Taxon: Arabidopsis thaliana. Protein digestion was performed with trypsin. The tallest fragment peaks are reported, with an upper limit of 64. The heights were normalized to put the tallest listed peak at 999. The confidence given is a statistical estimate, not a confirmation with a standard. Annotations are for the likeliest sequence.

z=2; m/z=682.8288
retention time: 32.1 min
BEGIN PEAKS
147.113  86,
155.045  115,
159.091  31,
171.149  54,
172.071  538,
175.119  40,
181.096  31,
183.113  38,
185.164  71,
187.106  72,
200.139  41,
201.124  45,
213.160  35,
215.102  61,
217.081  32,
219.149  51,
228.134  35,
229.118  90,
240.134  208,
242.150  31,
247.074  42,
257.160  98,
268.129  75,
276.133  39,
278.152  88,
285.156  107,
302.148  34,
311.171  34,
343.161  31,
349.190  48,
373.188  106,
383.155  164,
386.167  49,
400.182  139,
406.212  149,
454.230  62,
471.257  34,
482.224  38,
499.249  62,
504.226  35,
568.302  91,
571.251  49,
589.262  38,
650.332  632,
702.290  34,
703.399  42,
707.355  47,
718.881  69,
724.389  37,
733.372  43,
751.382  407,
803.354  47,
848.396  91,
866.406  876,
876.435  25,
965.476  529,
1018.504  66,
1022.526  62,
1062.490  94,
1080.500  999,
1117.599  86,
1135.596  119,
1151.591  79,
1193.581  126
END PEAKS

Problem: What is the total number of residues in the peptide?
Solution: 13 residues long.

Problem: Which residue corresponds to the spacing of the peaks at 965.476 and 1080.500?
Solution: Measured gap 115.024 versus residue mass 115.027: a match to aspartate (D).

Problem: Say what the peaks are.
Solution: 147.11 -> y_1, 278.15 -> y_2, 349.19 -> y_3, 406.21 -> y_4, 650.33 -> y_6, 751.38 -> y_7, 866.41 -> y_8, 965.48 -> y_9, 1080.50 -> y_10, 1193.58 -> y_11, 172.07 -> b_2, 285.16 -> b_3, 400.18 -> b_4, 499.25 -> b_5, 733.37 -> y_7-H2O, 848.40 -> y_8-H2O, 1062.49 -> y_10-H2O, 155.05 -> b_2-NH3, 268.13 -> b_3-NH3, 383.16 -> b_4-NH3, 482.22 -> b_5-NH3, 257.16 -> a_3, 471.26 -> a_5, 187.11 -> internal-DV-CO, 200.14 -> internal-NI-CO, 201.12 -> internal-ID-CO, 215.10 -> internal-DV, 217.08 -> internal-DT, 228.13 -> internal-NI, 229.12 -> internal-ID, 276.13 -> internal-FGA, 302.15 -> internal-PFG, 343.16 -> internal-NID, 373.19 -> internal-PFGA, 504.23 -> internal-PFGAM

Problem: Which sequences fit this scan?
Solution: GNIDVDTPFGAMK
Match probability: 0.99

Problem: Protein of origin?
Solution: (thale cress) hypothetical protein (AT9943_LOCUS9383, A0A7G2EKA0), residues 290 to 302 (other genes whose proteins hold it: 2).

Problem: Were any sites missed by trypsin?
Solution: No missed cleavages.